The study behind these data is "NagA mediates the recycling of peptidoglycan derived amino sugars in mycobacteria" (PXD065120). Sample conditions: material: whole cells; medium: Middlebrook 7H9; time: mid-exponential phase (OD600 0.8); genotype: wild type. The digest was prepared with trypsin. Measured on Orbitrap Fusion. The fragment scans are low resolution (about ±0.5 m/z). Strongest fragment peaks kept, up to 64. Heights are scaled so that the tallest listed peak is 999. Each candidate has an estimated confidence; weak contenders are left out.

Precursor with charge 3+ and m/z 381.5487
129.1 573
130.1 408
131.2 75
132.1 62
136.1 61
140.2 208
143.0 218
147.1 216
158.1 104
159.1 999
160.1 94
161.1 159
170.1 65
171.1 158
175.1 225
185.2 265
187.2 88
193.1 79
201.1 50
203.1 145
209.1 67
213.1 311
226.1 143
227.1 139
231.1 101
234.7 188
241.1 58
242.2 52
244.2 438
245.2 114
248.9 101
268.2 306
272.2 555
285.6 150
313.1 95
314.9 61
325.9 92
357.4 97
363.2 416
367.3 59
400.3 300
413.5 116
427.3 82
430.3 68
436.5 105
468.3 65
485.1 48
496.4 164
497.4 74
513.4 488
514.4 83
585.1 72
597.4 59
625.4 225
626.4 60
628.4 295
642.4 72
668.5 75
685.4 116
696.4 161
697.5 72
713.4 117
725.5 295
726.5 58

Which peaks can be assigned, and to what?
y1-H2O (129.1); y1 (147.1); imm(W) (159.1); y2-H2O (226.1); y2 (244.2); b6²⁺ (357.4); b3-NH3 (367.3); y3 (430.3); b4 (513.4); b4 M+1 (514.4); b5 (642.4); b6 (713.4)

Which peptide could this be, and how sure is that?
1. KRVEEAWPK (confidence 99%)

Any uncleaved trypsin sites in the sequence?
2; cleavage was missed after K1 and R2.